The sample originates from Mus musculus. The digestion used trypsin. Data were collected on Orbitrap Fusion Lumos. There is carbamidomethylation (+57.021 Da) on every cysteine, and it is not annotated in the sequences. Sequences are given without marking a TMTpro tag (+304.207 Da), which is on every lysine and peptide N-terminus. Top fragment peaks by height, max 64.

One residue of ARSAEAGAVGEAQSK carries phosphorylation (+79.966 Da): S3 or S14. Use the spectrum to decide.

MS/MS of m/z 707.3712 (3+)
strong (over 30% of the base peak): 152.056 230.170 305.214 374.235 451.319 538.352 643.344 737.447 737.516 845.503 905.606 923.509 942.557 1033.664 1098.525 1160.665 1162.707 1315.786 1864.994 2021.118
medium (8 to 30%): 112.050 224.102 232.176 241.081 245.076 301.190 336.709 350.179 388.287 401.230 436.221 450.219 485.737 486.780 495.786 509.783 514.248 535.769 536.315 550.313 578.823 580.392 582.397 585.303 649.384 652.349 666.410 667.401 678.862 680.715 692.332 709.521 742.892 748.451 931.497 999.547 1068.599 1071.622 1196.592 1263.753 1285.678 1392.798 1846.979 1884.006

ARS[Phospho]AEAGAVGEAQSK, modified at S3. The evidence from y_2 at 538.352, y_6 at 923.509 and b_8 at 1098.525 fits S3 and not S14.

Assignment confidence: confident
Fragment matches:
y_2	538.352
y_1	451.319
b_8	1098.525
y_6	923.509
cleaved tag	305.214
y_4	737.447
b_11-H3PO4++	643.344
y_3	666.410
b_7++	514.248
b_11++	692.332
y_3-NH3	649.384
b_5++	450.219
b_9-H3PO4++	550.313
b_3++	350.179
b_10-H3PO4++	578.823
b_12-H3PO4++	678.862
b_11-H3PO4	1285.678
b_6++	485.737
b_13-H3PO4++	742.892
b_5-H3PO4++	401.230
b_4-H3PO4++	336.709
b_3-H3PO4++	301.190